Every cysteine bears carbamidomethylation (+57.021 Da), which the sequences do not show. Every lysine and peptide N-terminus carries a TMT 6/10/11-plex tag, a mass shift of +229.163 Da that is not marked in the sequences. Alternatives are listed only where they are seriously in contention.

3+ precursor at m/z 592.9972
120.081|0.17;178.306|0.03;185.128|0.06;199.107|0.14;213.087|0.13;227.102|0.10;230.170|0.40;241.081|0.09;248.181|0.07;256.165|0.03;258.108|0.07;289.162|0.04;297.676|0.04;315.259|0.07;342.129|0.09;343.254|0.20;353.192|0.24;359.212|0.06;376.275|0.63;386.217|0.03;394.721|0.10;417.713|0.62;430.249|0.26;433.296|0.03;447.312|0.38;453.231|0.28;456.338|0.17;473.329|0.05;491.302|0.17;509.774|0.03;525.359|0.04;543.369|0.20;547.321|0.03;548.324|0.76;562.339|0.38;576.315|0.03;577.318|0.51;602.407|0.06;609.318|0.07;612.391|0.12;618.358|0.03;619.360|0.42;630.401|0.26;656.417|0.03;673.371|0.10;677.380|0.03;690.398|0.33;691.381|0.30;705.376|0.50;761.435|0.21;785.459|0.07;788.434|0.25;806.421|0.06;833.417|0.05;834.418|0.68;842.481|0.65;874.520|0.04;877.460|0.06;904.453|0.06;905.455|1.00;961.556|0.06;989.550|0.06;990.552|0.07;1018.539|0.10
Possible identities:
- LLSSPDFPEDAK (0.99)
Mods: only the fixed ones
Chemical formula: C75[13C]8H131N15[15N]2O25
Precursor error: -0.8 ppm
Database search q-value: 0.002
Measured neutral mass: 1775.970 Da
Ion assignments: immonium F (120.08) | whole tag (230.17) | a1 (315.26) | internal-PED (342.13) | b1 (343.25) | y1 (376.28) | y5 2+ (394.72) | y2 (447.31) | b2 (456.34) | b3-H2O (525.36) | b3 (543.37) | y3 (562.34) | a4 (602.41) | b4-H2O (612.39) | b4 (630.40) | y4-H2O (673.37) | y4 (691.38) | y5 (788.43) | b6 (842.48) | a7 (961.56) | b7 (989.55) | b7 isotope (990.55)

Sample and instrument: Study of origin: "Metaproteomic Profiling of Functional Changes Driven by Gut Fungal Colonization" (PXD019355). The sample comes from Mus musculus. Sample details: material: jejunal tissue. Digestion protease: trypsin. Spectra were acquired by HCD fragmentation; the instrument was Orbitrap Fusion Lumos.